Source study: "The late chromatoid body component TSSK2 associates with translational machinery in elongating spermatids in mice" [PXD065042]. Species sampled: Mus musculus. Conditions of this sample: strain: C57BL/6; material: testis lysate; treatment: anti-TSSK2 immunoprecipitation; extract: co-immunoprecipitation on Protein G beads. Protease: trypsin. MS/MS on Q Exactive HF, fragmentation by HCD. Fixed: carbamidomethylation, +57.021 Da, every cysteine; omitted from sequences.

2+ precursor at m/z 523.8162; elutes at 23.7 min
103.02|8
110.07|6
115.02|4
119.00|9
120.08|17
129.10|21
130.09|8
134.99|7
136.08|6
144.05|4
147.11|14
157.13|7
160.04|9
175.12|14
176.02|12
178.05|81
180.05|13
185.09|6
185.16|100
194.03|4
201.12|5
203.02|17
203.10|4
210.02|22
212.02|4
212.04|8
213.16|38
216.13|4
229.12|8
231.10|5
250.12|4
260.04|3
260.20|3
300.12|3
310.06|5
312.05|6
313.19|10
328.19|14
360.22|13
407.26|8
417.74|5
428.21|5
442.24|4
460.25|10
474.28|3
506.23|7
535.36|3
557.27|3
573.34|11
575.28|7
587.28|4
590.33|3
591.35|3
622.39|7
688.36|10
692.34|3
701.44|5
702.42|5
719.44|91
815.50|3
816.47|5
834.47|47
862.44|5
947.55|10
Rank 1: VLDPSKFLK
Certainty: 0.99
Mods: none
Precursor error: +0.6 ppm
Cleavages seen: 8 of 8
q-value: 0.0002
Protein match: Eukaryotic translation initiation factor 4 gamma 3 (Eif4g3, Q80XI3)
Position in protein: 1041-1049
Fragment ions: 185.16 a2; 719.44 y6; 834.47 y7; 213.16 b2; 129.10 y1-H2O; 120.08 immonium F; 328.19 b3; 147.11 y1; 360.22 y6++; 573.34 internal PSKFL; 460.25 internal PSKF; 947.55 y8; 313.19 internal PSK; 407.26 y3; 130.09 y1-NH3; 229.12 internal LD; 622.39 y5; 185.09 internal PS; 201.12 internal LD-CO; 428.21 internal DPSK; 701.44 y6-H2O; 702.42 y6-NH3; 417.74 y7++; 216.13 internal SK; 535.36 y4; 260.20 y2; 474.28 y8++; 300.12 internal DPS